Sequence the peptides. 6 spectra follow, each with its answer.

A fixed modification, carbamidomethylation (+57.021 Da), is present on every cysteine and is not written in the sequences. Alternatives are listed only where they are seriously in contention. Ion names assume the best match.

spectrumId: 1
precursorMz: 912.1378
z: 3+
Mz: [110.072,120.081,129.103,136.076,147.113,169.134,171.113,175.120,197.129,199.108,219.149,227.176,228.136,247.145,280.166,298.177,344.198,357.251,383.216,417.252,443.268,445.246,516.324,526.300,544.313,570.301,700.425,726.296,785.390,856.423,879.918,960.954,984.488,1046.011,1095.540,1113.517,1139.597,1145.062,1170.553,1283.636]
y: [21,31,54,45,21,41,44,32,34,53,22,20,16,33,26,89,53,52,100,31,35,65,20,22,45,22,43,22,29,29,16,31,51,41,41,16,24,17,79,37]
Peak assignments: [(175.120, "y1"), (383.216, "y3"), (785.390, "y7"), (856.423, "y8"), (984.488, "y10"), (1170.553, "y12"), (1283.636, "y13"), (960.954, "y19 2+"), (1046.011, "y21 2+"), (1095.540, "y22 2+"), (199.108, "b2"), (298.177, "b3"), (445.246, "b4"), (544.313, "b5"), (280.166, "b3-H2O"), (526.300, "b5-H2O"), (171.113, "a2"), (417.252, "a4"), (169.134, "int PV-CO"), (197.129, "int PV"), (219.149, "int VF-CO"), (247.145, "int VF"), (344.198, "int PVF"), (443.268, "int PVFV"), (110.072, "Imm-H"), (120.081, "Imm-F"), (136.076, "Imm-Y")]
Proposed peptides:
* TPVFVVGIYSGSDKLGEGAASSLDHAR selected as M+1 | 0.99
Matched intensity: 77% | Backbone bonds with an ion: 13 of 26 | Protein: Large ribosomal subunit protein mL44 (mrpl3, Q7SA88)

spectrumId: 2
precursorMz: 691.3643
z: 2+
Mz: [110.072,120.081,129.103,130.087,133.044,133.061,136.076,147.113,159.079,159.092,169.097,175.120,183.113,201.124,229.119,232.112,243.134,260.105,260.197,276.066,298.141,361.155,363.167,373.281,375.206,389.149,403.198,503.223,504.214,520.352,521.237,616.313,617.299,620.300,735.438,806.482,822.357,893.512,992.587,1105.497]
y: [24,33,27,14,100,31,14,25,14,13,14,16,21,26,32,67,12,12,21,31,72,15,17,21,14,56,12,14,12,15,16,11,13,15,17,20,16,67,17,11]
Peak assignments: [(147.113, "y1"), (260.197, "y2"), (373.281, "y3"), (520.352, "y4"), (735.438, "y6"), (806.482, "y7"), (893.512, "y8"), (992.587, "y9"), (229.119, "b2"), (389.149, "b3"), (129.103, "y1-H2O"), (130.087, "y1-NH3"), (201.124, "a2"), (361.155, "a3"), (363.167, "int TNF"), (375.206, "int NFL"), (120.081, "Imm-F"), (133.044, "Imm-C(cam)")]
Proposed peptides:
* LDCVSATNFLLK selected as M+1 | 0.99
Matched intensity: 54% | Backbone bonds with an ion: 9 of 11 | Protein: Bystin (NCU08323, Q7SA65)

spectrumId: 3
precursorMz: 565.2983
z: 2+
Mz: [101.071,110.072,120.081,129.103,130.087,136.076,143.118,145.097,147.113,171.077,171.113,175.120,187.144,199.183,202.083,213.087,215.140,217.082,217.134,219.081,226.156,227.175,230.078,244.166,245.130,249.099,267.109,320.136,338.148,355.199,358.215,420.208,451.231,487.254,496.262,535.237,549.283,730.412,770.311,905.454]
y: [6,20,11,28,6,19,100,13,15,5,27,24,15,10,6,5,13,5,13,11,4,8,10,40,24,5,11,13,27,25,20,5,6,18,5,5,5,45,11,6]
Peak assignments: [(147.113, "y1"), (244.166, "y2"), (730.412, "y6"), (171.113, "b2"), (129.103, "y1-H2O"), (130.087, "y1-NH3"), (226.156, "y2-H2O"), (355.199, "y3-H2O"), (143.118, "a2"), (202.083, "int ND-CO"), (213.087, "int DP"), (217.134, "int PF-CO"), (230.078, "int ND"), (245.130, "int PF"), (358.215, "int PFI"), (487.254, "int PFIE"), (120.081, "Imm-F")]
Proposed peptides:
* AVNDPFIEPK | 0.85
Matched intensity: 62% | Backbone bonds with an ion: 4 of 9 | Protein: Glyceraldehyde-3-phosphate dehydrogenase (gpd-1, P54118)

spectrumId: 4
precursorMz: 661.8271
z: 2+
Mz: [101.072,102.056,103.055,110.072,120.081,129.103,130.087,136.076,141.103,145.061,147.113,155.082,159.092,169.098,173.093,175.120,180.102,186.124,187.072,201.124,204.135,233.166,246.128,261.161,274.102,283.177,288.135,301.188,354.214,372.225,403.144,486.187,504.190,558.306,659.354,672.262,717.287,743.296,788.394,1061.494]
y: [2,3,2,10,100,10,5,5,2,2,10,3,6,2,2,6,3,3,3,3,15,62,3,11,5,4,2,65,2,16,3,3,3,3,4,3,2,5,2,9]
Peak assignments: [(147.113, "y1"), (204.135, "y2"), (301.188, "y3"), (372.225, "y4"), (558.306, "y5"), (659.354, "y6"), (788.394, "y7"), (1061.494, "y10"), (261.161, "b2"), (129.103, "y1-H2O"), (130.087, "y1-NH3"), (186.124, "y2-H2O"), (283.177, "y3-H2O"), (354.214, "y4-H2O"), (233.166, "a2"), (141.103, "int AP-CO"), (145.061, "int SG"), (155.082, "int PG"), (169.098, "int AP"), (187.072, "int GE"), (201.124, "int LS"), (274.102, "int SGE"), (288.135, "int TW"), (403.144, "int SGEE"), (102.056, "Imm-E"), (120.081, "Imm-F"), (159.092, "Imm-W")]
Proposed peptides:
* FLSGEETWAPGK selected as M+1 | 0.99
Matched intensity: 88% | Backbone bonds with an ion: 8 of 11 | Protein: Large ribosomal subunit protein uL23m (mrp20, Q7SA60)

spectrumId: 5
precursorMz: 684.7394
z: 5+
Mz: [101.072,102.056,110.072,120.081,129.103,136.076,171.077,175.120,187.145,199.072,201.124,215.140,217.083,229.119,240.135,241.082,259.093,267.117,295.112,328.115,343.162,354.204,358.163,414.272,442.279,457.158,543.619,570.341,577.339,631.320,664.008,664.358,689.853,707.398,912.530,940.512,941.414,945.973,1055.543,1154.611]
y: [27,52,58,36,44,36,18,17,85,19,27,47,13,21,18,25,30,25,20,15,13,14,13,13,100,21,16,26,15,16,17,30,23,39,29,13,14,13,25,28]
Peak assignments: [(175.120, "y1"), (442.279, "y4"), (570.341, "y5"), (707.398, "y6"), (354.204, "y6 2+"), (689.853, "y12 2+"), (543.619, "y14 3+"), (945.973, "y16 2+"), (664.008, "y17 3+"), (217.083, "b2"), (199.072, "b2-H2O"), (328.115, "b3-H2O"), (457.158, "b4-H2O"), (941.414, "b8-H2O"), (102.056, "a1"), (201.124, "int EV-CO"), (229.119, "int EV"), (241.082, "int EE-H2O"), (259.093, "int EE"), (358.163, "int EEV"), (101.072, "Imm-Q"), (110.072, "Imm-H"), (120.081, "Imm-F"), (136.076, "Imm-Y")]
Proposed peptides:
* ESEEVEKQLEEVVFDHLHATAYQHQPLGR selected as M+1 | 0.90
Matched intensity: 61% | Backbone bonds with an ion: 9 of 28 | Protein: Mitochondrial-processing peptidase subunit beta (pep, P11913)

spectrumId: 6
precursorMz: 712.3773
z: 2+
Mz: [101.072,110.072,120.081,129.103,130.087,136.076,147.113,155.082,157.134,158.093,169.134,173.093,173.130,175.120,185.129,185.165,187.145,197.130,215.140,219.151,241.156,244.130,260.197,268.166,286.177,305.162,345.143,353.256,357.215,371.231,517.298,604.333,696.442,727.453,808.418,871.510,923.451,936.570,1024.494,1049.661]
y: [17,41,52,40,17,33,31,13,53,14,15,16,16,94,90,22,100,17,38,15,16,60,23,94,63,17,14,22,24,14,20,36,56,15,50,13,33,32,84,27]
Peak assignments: [(147.113, "y1"), (260.197, "y2"), (517.298, "y5"), (604.333, "y6"), (808.418, "y8"), (923.451, "y9"), (1024.494, "y10"), (185.129, "b2"), (286.177, "b3"), (129.103, "y1-H2O"), (130.087, "y1-NH3"), (371.231, "y3-H2O"), (268.166, "b3-H2O"), (157.134, "a2"), (155.082, "int AT-H2O"), (173.093, "int AT"), (187.145, "int TI-CO"), (197.130, "int TI-H2O"), (215.140, "int TI"), (345.143, "int SGAE"), (120.081, "Imm-F")]
Proposed peptides:
* LATITDGFSGAEIK selected as M+1 | 0.99
Matched intensity: 62% | Backbone bonds with an ion: 9 of 13 | Protein: AAA+ ATPase domain-containing protein (NCU06393, Q7S9F4)

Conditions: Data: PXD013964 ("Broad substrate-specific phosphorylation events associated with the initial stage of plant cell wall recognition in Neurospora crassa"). The sample is from Neurospora crassa. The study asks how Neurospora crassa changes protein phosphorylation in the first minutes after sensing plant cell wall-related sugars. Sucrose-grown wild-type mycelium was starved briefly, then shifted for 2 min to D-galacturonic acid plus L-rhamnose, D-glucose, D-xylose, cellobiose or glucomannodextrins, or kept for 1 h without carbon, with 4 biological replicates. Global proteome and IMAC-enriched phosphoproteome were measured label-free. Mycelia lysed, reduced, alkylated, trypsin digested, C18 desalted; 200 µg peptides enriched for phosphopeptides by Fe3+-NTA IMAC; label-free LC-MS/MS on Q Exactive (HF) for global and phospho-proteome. Experimental condition: strain: FGSC 2489; genotype: wild type; medium: Vogel's salts, pre-grown on 2% sucrose; treatment: D-xylose; dose: 2 mM; time: 2 minute. Protease: trypsin.